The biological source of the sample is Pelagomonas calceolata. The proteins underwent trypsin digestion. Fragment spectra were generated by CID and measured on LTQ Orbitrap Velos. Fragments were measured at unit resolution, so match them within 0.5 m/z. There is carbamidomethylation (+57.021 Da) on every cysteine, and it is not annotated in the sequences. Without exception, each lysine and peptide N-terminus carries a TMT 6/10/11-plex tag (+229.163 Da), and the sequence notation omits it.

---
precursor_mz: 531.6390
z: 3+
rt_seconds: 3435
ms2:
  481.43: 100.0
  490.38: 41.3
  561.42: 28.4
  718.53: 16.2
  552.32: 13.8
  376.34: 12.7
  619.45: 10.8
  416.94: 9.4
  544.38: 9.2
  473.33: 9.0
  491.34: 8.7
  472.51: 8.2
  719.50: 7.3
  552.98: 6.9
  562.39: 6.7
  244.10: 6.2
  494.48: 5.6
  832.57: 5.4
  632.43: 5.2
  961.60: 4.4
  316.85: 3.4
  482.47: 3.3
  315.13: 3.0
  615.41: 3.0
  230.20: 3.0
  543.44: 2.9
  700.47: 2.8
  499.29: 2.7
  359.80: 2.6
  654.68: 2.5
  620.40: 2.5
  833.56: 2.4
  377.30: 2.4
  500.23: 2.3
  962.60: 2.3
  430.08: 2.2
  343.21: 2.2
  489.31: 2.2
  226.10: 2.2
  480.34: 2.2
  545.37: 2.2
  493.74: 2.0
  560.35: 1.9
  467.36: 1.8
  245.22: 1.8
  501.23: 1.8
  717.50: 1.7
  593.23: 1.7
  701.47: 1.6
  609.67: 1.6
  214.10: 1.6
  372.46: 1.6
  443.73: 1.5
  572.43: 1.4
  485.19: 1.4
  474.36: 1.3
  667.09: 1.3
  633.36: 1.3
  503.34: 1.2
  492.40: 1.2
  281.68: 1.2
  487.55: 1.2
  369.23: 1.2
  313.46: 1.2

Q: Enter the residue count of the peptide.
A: Residues: 10.

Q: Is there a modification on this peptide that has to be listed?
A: Nope.

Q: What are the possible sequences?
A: FLEVNEAANK
Probability: 99%
Other possibilities: none

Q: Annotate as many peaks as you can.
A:
  481.43 b6^2
  490.38 y2 or b2
  561.42 y3
  718.53 b4
  552.32 y8^2 or b8^2
  376.34 y1
  619.45 b3
  416.94 b5^2
  544.38 y3-NH3
  473.33 y2-NH3 or b2-NH3
  719.50 b4 isotope
  562.39 y3 isotope
  832.57 b5
  632.43 y4
  961.60 b6
  316.85 y4^2
  615.41 y4-NH3
  700.47 b4-H2O
  620.40 b3 isotope
  833.56 b5 isotope
  962.60 b6 isotope
  545.37 y3-NH3 isotope
  701.47 b4-H2O isotope
  633.36 y4 isotope

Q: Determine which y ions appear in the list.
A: y1, y3 and y4.

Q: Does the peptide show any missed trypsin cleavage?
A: No.

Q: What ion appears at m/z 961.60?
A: The ion b6 gives the peak at m/z 961.60; it corresponds to the first 6 residues (FLEVNE), charge 1+.